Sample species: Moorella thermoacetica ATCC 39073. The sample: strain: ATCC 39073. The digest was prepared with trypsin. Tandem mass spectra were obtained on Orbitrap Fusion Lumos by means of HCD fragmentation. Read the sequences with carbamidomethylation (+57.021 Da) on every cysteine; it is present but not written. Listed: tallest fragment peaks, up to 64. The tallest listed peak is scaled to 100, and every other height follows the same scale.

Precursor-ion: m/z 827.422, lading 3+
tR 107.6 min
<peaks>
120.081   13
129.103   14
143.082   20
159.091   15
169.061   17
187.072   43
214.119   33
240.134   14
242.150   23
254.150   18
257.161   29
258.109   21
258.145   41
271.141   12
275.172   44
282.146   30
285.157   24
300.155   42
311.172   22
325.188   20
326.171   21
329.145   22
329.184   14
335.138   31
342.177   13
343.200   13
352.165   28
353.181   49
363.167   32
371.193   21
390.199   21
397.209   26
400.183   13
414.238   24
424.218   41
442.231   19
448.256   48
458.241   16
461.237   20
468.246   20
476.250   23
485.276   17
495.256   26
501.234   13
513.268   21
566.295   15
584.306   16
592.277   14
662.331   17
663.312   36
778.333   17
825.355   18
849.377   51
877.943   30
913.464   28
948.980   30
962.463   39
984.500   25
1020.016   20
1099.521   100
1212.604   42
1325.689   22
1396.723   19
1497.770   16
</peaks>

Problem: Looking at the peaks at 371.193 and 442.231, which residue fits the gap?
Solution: The step is 71.038; alanine (A) has residue mass 71.037 and matches it.

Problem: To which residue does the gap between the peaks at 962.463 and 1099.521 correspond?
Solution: The spacing comes out at 137.058. That corresponds to histidine (H), residue mass 137.059.

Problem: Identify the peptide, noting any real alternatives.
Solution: EGLAAAAAAGAETALIHIADAMADQK (confident, 99%)

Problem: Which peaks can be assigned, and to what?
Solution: y1-H2O 129.10, int(AA) 143.08, b2-H2O 169.06, b2 187.07, int(AAA) 214.12, int(GLA) 242.15, y2-H2O 257.16, int(GAE) 258.11, y2-NH3 258.15, int(AAAG) 271.14, y2 275.17, b3-H2O 282.15, int(AAAA) 285.16, b3 300.16, int(AGAE) 329.15, a4 343.20, b4-H2O 353.18, b4 371.19, y3 390.20, a5 414.24, b5-H2O 424.22, b5 442.23, y4 461.24, a6 485.28, b6-H2O 495.26, b6 513.27, b7-H2O 566.30, b7 584.31, y5 592.28, y6 663.31, y8 849.38, y17²⁺ 877.94, y18²⁺ 913.46, y19²⁺ 948.98, y9 962.46, y20²⁺ 984.50, y21²⁺ 1020.02, y10 1099.52, y11 1212.60, y12 1325.69, y13 1396.72, y14 1497.77

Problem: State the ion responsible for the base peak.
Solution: What appears at m/z 1099.521 is y10, namely the last 10 residues (HIADAMADQK), charge 1+.

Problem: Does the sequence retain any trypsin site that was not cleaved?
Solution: No.